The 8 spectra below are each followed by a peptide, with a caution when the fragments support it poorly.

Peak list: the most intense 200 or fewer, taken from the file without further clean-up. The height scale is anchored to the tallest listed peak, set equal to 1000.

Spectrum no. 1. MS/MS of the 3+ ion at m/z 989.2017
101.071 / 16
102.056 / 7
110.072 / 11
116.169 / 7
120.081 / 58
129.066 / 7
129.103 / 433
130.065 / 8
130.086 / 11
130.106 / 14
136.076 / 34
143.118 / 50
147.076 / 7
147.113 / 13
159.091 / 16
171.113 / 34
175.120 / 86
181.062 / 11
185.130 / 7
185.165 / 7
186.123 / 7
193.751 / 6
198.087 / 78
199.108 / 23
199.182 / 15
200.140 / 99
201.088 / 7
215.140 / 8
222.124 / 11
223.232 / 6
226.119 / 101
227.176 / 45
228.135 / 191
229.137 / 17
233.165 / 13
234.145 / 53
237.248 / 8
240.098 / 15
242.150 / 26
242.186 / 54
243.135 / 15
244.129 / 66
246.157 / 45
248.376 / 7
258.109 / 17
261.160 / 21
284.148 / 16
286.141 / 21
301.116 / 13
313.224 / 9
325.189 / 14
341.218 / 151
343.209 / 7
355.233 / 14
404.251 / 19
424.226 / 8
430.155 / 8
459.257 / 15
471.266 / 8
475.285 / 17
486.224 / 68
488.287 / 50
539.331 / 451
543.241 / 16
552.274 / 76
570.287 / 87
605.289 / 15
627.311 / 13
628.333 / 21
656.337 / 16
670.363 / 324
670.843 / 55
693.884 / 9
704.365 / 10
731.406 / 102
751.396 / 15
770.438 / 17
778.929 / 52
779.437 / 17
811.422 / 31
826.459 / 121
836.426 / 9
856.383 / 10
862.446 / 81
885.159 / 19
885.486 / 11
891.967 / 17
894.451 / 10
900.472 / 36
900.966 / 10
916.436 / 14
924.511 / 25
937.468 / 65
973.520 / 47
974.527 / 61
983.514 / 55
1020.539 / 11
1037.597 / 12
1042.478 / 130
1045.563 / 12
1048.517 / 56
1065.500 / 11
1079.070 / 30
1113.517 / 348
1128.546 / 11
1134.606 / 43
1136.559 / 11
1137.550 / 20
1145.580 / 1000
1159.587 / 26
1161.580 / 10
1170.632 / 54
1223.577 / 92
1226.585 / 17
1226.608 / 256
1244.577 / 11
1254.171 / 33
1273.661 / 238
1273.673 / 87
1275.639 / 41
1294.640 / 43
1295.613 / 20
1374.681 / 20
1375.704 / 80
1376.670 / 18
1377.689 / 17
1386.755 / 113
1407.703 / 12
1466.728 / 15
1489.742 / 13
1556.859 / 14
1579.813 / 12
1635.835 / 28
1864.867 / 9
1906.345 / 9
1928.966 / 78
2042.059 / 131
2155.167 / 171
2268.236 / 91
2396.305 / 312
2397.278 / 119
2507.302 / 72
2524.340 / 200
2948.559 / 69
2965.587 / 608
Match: GIDK[Formyl]QGALLLEQDGIIKPWMGGEISLR
ID confidence: 0.65
Close rivals: [Formyl]-GIDKQGALLLEQDGIIKPWMGGEISLR, 0.25
Taxon: Escherichia coli
Assignments, taking the likeliest candidate: 101.071 Q immonium, 102.056 E immonium, 143.118 a2, 159.091 W immonium, 171.113 b2, 175.120 y1, 242.150 int GAL, 286.141 b3, 301.116 int QDG, 355.233 int GALL, 424.226 b4-H2O, 430.155 int EQDG, 552.274 b5-H2O, 570.287 b5, 627.311 b6, 628.333 y11-H2O++, 693.884 y12++, 731.406 y7, 778.929 y14++, 779.437 y14++ iso1, 811.422 b8, 862.446 y8, 891.967 y16-NH3++, 900.472 y16++, 924.511 b9, 983.514 p-NH3+++, 1037.597 b10, 1048.517 y9, 1128.546 y10-NH3, 1134.606 y20++, 1145.580 y10, 1254.171 y23-NH3++, 1273.673 y11, 1386.755 y12, 1466.728 b14, 1556.859 y14, 1579.813 b15, 1928.966 y17, 2042.059 y18, 2155.167 y19, 2268.236 y20, 2396.305 y22, 2507.302 y23-NH3, 2524.340 y23, 2965.587 p

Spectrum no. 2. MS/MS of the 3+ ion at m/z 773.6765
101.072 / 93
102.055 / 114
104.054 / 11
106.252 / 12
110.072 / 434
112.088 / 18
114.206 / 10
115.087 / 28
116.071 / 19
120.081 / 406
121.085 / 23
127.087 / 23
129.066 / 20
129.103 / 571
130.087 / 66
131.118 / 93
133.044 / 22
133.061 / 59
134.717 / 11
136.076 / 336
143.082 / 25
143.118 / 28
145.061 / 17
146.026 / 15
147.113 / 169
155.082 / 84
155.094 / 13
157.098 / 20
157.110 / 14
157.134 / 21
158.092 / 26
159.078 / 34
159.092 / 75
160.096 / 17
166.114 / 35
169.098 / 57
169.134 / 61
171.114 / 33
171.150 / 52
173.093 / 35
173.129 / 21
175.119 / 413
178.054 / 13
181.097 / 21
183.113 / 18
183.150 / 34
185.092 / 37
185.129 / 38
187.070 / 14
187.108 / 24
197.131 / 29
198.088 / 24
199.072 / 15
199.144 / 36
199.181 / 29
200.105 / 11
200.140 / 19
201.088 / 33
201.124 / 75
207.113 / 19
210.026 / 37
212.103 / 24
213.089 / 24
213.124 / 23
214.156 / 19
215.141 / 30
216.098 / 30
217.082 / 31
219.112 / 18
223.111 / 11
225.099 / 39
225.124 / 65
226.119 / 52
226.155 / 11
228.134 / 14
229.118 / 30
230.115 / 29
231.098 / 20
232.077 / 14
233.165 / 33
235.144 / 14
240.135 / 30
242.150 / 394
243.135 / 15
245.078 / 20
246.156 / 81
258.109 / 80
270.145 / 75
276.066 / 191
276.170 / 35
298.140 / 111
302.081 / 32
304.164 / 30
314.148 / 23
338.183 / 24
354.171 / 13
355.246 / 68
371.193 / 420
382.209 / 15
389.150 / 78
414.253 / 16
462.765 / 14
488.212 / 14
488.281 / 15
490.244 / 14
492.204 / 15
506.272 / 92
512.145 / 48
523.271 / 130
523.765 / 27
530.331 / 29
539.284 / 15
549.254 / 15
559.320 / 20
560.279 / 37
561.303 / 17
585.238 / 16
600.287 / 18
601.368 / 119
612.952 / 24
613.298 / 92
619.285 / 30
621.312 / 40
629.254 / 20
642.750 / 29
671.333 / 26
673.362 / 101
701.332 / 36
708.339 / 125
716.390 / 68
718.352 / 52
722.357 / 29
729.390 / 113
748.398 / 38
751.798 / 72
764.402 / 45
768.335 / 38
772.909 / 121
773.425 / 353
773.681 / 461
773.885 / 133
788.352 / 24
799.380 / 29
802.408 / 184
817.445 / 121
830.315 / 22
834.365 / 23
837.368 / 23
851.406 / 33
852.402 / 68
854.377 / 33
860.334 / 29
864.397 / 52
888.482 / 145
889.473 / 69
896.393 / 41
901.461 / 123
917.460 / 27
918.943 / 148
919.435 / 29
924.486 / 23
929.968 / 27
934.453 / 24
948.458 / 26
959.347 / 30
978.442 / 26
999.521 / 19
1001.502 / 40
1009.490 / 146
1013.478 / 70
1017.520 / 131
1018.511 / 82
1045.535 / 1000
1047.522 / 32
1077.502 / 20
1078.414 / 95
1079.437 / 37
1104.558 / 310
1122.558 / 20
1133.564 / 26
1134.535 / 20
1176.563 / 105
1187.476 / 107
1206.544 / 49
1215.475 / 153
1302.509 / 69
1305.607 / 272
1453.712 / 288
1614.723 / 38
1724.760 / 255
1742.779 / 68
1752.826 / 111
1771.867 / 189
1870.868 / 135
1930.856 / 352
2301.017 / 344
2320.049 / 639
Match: C[Pyro-carbamidomethyl]ASFKQEEDHSEATDALLER
ID confidence: 0.70
Close rivals: anything else, 0.30
Assignments: 101.072 Q immonium, 102.055 E immonium, 110.072 H immonium, 112.088 R-NH3 immonium, 120.081 F immonium, 121.085 F immonium iso1, 157.110 y1-H2O, 158.092 y1-NH3, 175.119 y1, 302.081 b3, 304.164 y2, 530.331 y4, 601.368 y5, 621.312 y11++, 642.750 b11-H2O++, 716.390 y6, 751.798 b13++, 773.681 p+++, 817.445 y7, 888.482 y8, 999.521 y9-H2O, 1009.490 y17++, 1017.520 y9, 1078.414 b9, 1104.558 y10, 1187.476 a10, 1215.475 b10, 1302.509 b11, 1614.723 y14, 1724.760 y15-H2O, 1742.779 y15, 1870.868 y16

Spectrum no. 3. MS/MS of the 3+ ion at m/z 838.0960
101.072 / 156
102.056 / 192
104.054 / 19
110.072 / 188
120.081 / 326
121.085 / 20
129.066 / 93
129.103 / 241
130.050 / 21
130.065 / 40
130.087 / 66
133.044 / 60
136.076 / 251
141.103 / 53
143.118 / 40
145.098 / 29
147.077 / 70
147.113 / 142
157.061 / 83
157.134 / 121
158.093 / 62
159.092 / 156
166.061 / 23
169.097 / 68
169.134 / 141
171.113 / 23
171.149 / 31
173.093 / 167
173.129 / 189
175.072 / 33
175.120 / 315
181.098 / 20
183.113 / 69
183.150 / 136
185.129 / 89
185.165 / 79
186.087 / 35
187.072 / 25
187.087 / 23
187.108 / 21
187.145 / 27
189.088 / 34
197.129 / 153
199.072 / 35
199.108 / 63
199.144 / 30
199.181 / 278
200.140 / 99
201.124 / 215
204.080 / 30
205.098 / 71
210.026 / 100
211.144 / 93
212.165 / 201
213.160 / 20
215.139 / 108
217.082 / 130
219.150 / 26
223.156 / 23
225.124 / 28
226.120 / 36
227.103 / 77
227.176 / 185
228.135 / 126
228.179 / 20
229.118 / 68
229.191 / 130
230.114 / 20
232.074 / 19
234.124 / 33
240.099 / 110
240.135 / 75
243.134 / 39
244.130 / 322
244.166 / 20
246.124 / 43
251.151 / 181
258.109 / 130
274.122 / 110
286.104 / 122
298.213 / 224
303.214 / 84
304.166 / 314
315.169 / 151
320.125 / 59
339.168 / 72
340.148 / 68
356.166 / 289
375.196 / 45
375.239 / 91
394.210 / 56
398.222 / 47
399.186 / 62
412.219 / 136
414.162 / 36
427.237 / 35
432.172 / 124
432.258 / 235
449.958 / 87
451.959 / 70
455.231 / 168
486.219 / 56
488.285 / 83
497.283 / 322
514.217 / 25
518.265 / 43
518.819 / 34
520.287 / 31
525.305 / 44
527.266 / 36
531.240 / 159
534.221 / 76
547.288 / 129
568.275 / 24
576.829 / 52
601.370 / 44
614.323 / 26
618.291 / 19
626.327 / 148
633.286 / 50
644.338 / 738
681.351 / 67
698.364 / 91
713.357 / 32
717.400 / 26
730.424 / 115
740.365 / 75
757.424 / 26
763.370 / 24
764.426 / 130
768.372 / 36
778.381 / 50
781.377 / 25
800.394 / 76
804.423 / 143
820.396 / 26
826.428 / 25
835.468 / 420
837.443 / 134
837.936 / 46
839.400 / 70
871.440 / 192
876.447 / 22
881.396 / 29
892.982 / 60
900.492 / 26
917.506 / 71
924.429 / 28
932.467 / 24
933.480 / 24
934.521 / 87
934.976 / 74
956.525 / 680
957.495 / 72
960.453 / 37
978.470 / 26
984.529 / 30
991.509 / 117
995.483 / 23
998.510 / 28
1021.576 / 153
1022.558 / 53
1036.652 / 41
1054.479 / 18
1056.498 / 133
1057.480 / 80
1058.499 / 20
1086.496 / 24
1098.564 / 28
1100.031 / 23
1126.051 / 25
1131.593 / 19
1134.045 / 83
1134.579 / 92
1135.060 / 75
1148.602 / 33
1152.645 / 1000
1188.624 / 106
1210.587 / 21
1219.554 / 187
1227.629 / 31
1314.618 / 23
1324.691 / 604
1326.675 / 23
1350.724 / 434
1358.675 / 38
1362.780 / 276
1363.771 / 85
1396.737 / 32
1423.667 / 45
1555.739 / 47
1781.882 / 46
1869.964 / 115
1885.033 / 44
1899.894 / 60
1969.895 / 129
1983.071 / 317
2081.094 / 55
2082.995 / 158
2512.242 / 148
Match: SSEQVLSIIC[Carbamidomethyl]APENLNIPN[Deamidated]EKR
ID confidence: 0.90
Modifications: carbamidomethylation on C10 and deamidation on N19; Chemical formula: C106H178N30O38S; Taxon: Trypanosoma brucei; Order taken from the database: E3-Q4, S7-I9, E13-N14, L15-N16, I17-P18
Assignments: 101.072 Q immonium, 102.056 E immonium, 133.044 C(cam) immonium, 147.077 a2, 157.061 b2-H2O, 158.093 y1-NH3, 175.072 b2, 175.120 y1, 286.104 b3-H2O, 303.214 y2, 414.162 b4-H2O, 427.237 y7-H2O++, 432.172 b4, 432.258 y3, 514.217 b5-NH3, 531.240 b5, 547.288 y4, 614.323 y10++, 626.327 y5-H2O, 644.338 b6, 698.364 y12++, 713.357 b7-H2O, 757.424 y6, 778.381 y13++, 826.428 b8-H2O, 934.976 y16++, 984.529 y8, 991.509 y17++, 1210.587 y10-NH3, 1227.629 y10, 1324.691 y11, 1555.739 y13, 2081.094 y18

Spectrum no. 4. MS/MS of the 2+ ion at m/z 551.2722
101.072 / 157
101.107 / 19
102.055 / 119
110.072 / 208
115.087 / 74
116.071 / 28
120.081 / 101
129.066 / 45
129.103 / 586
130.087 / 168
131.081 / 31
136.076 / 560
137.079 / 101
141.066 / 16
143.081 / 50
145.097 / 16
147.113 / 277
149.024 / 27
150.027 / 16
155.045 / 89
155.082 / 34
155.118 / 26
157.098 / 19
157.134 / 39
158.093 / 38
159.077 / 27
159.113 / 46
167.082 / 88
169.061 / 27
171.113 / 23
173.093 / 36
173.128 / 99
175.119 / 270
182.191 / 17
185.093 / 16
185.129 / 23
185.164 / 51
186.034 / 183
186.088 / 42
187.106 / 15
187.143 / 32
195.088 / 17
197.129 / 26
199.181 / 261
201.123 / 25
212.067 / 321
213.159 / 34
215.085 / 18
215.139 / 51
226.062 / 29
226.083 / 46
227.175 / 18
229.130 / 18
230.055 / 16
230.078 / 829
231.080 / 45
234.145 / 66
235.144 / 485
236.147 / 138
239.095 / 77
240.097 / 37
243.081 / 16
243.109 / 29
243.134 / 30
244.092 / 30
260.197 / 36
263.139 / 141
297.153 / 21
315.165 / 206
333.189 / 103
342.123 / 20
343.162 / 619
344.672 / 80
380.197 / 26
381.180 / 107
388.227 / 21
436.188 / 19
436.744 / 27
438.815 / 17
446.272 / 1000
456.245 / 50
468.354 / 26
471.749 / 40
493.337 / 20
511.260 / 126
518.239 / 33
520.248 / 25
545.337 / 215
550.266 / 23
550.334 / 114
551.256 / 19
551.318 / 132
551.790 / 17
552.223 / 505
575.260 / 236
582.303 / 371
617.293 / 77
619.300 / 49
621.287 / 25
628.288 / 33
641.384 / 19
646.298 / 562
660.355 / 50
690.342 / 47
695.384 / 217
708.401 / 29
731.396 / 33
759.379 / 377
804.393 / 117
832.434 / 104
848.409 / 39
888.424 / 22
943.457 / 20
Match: [Formyl]-GSGLIAGHM[Oxidation]SK
ID confidence: 0.80
Close rivals: GS[Formyl]GLIAGHM[Oxidation]SK, 0.10
Taxon: Trypanosoma brucei
Assignments, taking the likeliest candidate: 101.107 K immonium, 110.072 H immonium, 129.103 y1-H2O, 130.087 y1-NH3, 147.113 y1, 155.045 b2-H2O, 212.067 b3-H2O, 230.078 b3, 231.080 b3 iso1, 234.145 y2, 315.165 a4, 342.123 int GHM[Oxidation], 343.162 b4, 380.197 y7++, 381.180 y3, 456.245 b5, 511.260 y5-CH4SO, 518.239 y4, 575.260 y5, 582.303 y6-CH4SO, 628.288 y6-H2O, 646.298 y6, 695.384 y7-CH4SO, 759.379 y7

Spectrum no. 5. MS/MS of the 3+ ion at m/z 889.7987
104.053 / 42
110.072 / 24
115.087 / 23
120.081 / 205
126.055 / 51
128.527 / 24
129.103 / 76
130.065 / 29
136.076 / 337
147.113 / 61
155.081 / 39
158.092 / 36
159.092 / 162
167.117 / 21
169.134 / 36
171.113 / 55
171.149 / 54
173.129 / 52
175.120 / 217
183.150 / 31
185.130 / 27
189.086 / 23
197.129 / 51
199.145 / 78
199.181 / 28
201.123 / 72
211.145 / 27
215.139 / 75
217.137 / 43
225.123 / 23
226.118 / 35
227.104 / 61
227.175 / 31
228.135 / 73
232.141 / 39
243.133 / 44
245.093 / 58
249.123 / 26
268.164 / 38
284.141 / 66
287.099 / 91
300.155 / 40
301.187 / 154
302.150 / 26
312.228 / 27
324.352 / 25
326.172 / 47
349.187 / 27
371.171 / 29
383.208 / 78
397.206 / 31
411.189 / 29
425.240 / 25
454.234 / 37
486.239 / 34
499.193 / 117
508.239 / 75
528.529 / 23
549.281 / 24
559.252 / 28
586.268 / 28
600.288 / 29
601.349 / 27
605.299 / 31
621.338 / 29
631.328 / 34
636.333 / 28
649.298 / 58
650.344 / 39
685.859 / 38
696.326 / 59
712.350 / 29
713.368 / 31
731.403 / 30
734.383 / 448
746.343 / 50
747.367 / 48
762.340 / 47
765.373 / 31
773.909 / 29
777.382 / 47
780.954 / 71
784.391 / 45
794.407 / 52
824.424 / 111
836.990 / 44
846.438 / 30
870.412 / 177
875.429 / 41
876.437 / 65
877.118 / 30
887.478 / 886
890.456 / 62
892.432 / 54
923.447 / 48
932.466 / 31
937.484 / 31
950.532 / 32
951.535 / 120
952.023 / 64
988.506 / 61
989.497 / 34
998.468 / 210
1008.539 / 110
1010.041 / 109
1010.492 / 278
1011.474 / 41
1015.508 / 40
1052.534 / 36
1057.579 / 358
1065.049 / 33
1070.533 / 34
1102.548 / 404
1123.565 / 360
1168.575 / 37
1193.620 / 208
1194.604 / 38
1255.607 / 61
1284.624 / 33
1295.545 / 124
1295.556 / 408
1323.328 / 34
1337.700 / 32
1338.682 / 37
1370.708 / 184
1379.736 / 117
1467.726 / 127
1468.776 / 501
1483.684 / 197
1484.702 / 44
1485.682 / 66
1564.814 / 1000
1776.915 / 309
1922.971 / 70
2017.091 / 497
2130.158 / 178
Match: LPGFSFPELNPPPTN[Deamidated]GIPQLC[Carbamidomethyl]TIR via the M+1 peak
ID confidence: 0.45
Close rivals: anything else, 0.55
Assignments: 120.081 F immonium, 158.092 y1-NH3, 175.120 y1, 183.150 a2, 211.145 b2, 268.164 b3, 302.150 int PGF, 411.189 int PPTN[Deamidated], 508.239 int PPPTN[Deamidated], 549.281 y4, 631.328 b6-H2O, 685.859 y12++, 713.368 int PQLC[Carbamidomethyl]TI, 734.383 y13++, 773.909 y14-H2O++, 875.429 b8, 876.437 b8 iso1, 887.478 y7, 988.506 b9, 1057.579 y9, 1102.548 b10, 1370.708 y12, 1564.814 y14

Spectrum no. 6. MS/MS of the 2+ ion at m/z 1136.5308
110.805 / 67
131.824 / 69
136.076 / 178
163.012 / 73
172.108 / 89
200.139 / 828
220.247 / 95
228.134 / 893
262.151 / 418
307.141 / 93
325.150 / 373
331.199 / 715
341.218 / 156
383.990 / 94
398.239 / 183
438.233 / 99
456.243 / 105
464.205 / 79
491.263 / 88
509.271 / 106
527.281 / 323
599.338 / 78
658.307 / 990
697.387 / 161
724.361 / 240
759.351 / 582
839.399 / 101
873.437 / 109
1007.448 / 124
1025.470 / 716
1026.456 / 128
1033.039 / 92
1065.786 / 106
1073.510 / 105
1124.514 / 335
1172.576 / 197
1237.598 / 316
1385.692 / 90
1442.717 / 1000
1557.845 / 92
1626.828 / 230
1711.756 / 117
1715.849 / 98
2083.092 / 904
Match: NILGYTDEELVS[Formyl]ADFISDSR
ID confidence: 0.85
Close rivals: anything else, 0.15
Modifications: formylation on S12; Chemical formula: C98H150N24O38; Taxon: Trypanosoma brucei; Order taken from the database: N1-I2, T6-E9, S12-A13, F15-I16, S17-D18, S19-R20
Assignments: 136.076 Y immonium, 200.139 a2, 228.134 b2, 262.151 y2, 341.218 b3, 398.239 b4, 464.205 y4, 724.361 y6, 759.351 b7-H2O, 839.399 y7, 1007.448 y9-H2O, 1025.470 y9, 1124.514 y10, 1237.598 y11, 1711.756 y15

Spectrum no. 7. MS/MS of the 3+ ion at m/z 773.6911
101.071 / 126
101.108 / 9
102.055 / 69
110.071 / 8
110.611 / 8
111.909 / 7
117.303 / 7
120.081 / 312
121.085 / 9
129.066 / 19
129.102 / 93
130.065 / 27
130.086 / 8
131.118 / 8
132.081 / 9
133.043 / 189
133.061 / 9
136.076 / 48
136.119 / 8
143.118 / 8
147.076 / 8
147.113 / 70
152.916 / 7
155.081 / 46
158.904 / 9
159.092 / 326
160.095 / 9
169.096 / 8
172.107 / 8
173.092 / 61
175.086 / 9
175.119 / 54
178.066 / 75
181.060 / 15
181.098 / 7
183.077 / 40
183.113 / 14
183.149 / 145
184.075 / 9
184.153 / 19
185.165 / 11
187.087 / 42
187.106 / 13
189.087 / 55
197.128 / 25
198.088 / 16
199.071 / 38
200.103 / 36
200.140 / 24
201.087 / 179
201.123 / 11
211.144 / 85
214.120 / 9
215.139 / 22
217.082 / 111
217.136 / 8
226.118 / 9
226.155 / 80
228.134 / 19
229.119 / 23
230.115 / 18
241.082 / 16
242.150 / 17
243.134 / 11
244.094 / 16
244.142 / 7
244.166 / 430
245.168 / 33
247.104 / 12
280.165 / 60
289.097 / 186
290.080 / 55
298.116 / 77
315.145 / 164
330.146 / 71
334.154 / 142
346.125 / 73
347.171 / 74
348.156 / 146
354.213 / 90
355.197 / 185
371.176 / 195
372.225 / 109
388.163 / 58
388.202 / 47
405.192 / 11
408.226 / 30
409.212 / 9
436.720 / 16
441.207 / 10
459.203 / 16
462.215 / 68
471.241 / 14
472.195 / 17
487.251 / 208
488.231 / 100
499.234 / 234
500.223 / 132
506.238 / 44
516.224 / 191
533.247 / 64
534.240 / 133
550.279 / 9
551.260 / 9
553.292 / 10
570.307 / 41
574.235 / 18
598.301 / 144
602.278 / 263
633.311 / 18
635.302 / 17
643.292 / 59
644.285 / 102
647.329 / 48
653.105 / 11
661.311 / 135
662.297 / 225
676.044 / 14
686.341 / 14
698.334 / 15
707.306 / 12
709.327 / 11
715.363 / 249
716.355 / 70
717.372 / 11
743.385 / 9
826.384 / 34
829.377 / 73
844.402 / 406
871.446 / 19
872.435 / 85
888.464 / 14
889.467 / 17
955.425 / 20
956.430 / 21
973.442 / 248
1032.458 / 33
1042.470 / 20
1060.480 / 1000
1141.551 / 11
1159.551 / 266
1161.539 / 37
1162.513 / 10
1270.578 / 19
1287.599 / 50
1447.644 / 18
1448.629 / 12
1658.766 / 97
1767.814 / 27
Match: Q[Deamidated]AFWQPLC[Carbamidomethyl]QVSEELDDQPK
ID confidence: 0.95
Modifications: deamidation on Q1 and carbamidomethylation on C8; Chemical formula: C102H151N25O35S; Taxon: Trypanosoma brucei; Order taken from the database: Q1-A2, P6-L7
Assignments: 101.071 Q immonium, 101.108 K immonium, 102.055 a1, 120.081 F immonium, 121.085 F immonium iso1, 129.102 y1-H2O, 130.086 y1-NH3, 133.043 C(cam) immonium, 147.113 y1, 159.092 W immonium, 160.095 W immonium iso1, 169.096 int VS-H2O, 173.092 a2, 183.077 b2-H2O, 183.149 int PL-CO, 184.153 int PL-CO iso1, 187.106 int VS, 189.087 int SE-CO, 199.071 int SE-H2O, 200.140 int QV-CO, 201.087 b2, 201.123 int LD-CO, 211.144 int PL, 215.139 int EL-CO, 217.082 int SE, 226.118 int QP, 226.155 y2-H2O, 228.134 int QV, 229.119 int LD, 243.134 int EL, 244.094 int DQ, 244.166 y2, 245.168 y2 iso1, 289.097 int C[Carbamidomethyl]Q, 315.145 int WQ, 330.146 b3-H2O, 334.154 int FW, 346.125 int SEE, 348.156 b3, 354.213 y3-H2O, 355.197 y3-NH3, 371.176 int PLC[Carbamidomethyl], 372.225 y3, 388.163 int C[Carbamidomethyl]QV, 405.192 int AFW, 462.215 int FWQ, 487.251 y4, 499.234 int QPLC[Carbamidomethyl], 506.238 a4, 516.224 b4-H2O, 533.247 int AFWQ, 534.240 b4, 598.301 int PLC[Carbamidomethyl]QV, 602.278 y5, 635.302 y11-H2O++, 644.285 b5-H2O, 662.297 b5, 698.334 y6-NH3, 715.363 y6, 844.402 y7, 872.435 b7, 956.430 y8-NH3, 973.442 y8, 1032.458 b8, 1042.470 y9-H2O, 1060.480 y9, 1141.551 y10-H2O, 1159.551 y10, 1270.578 y11-NH3, 1287.599 y11, 1447.644 y12, 1767.814 y15-H2O

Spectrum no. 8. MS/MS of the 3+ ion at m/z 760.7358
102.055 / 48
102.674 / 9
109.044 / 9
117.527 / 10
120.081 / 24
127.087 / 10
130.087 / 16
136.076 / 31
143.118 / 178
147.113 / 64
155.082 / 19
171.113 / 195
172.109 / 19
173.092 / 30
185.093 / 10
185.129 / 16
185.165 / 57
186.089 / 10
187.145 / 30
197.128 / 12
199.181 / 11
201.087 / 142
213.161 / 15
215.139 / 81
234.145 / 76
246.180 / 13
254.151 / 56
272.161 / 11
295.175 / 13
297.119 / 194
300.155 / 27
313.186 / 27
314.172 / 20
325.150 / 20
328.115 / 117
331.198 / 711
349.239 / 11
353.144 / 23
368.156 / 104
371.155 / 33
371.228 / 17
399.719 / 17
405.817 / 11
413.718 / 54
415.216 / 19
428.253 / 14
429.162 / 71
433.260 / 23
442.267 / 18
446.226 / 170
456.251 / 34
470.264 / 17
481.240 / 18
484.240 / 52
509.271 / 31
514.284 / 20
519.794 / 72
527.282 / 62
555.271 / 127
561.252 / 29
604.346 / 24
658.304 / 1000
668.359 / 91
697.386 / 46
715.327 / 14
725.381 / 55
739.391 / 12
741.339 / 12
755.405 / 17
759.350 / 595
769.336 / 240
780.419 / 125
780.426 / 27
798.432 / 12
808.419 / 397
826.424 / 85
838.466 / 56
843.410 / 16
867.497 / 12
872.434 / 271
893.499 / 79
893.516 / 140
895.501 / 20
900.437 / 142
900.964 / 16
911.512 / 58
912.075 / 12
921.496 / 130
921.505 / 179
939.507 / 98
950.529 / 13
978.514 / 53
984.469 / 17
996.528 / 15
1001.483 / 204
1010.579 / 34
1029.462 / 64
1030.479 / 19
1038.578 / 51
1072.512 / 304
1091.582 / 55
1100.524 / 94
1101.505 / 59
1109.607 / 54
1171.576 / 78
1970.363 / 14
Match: VAPGS[Formyl]TIALGTLVAEITPDDPSK
ID confidence: 0.35
Close rivals: VAPGST[Formyl]IALGTLVAEITPDDPSK, 0.30; [Formyl]-VAPGSTIALGTLVAEITPDDPSK, 0.20; anything else, 0.15
Assignments, taking the likeliest candidate: 102.055 E immonium, 127.087 int PG-CO, 130.087 y1-NH3, 143.118 a2, 147.113 y1, 155.082 int PG, 171.113 b2, 173.092 int AE-CO, 185.093 int PS, 185.129 int IA, 185.165 int LV-CO, 187.145 int TI-CO, 197.128 int TI-H2O, 201.087 int AE, 213.161 int LV, 215.139 int TI, 234.145 y2, 254.151 int LGT-H2O, 272.161 int LGT, 300.155 int VAE, 313.186 y3-H2O, 314.172 y3-NH3, 328.115 int PDD, 331.198 y3, 371.155 int PGS[Formyl]T, 371.228 int GTLV, 415.216 int AEIT, 429.162 int TPDD, 446.226 y4, 484.240 int PGS[Formyl]TI, 561.252 y5, 658.304 y6, 697.386 a8, 725.381 b8, 741.339 y7-H2O, 838.466 b9, 872.434 y8, 978.514 y19++, 996.528 b11, 1001.483 y9, 1072.512 y10, 1109.607 b12, 1171.576 y11

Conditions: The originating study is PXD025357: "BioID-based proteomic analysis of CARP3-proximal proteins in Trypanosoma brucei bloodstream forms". The sample under study is from Trypanosoma brucei. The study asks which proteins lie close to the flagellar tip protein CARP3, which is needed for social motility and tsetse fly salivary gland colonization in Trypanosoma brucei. The protease here was trypsin. Recorded on Q Exactive. The peak lists were processed by MaxQuant, which moves fragments of known charge to their 1+ m/z.